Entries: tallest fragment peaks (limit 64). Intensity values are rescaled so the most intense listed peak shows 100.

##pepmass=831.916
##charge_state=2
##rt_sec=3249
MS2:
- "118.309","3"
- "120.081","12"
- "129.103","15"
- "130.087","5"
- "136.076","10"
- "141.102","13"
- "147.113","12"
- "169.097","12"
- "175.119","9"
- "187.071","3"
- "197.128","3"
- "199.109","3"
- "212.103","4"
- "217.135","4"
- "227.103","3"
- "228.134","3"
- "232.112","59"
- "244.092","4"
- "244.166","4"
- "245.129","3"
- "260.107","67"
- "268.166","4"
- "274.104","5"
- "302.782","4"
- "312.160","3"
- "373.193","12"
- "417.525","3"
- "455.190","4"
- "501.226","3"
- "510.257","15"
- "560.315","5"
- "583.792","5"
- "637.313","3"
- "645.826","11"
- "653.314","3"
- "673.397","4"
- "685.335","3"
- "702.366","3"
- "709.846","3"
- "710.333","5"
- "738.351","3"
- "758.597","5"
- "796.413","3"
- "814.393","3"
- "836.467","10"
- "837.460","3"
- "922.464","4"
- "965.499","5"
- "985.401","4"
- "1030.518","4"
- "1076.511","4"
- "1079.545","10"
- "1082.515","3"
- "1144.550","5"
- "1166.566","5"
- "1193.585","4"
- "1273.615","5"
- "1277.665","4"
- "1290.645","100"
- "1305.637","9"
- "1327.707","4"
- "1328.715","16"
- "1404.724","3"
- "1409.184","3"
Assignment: C[Carbamidomethyl]VIPNNEYIQSVAR [confident, 99%]
Modifications: carbamidomethylation on C1
Elemental formula: C71H115N21O23S
Monoisotopic mass: 1661.8195 Da
Backbone bonds with an ion: 9 of 13
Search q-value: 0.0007
Protein: Isoform B of V-type proton ATPase subunit H (VhaSFD, Q9V3J1-2)
Neutral mass: 1661.817 Da
Order taken from the database: C1-V2, Q10-A13
Peak annotations:
y11	1290.645
b2	260.107
a2	232.112
b3	373.193
y11(2+)	645.826
y7	836.467
immonium Y	136.076
y9	1079.545
y1	175.119
y5	560.315
y11-17	1273.615
y8	965.499
PNNE internal	455.190
y10	1193.585
NE internal	244.092
PN internal	212.103
y6	673.397
y12(2+)	702.366
y11-17(2+)	637.313

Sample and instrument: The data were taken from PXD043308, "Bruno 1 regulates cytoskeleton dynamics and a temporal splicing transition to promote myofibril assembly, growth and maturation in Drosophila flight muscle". Sample species: Drosophila melanogaster. The sample: material: flight muscle. Proteolytic enzyme: trypsin. Fragment spectra were generated by HCD and measured on Q Exactive HF.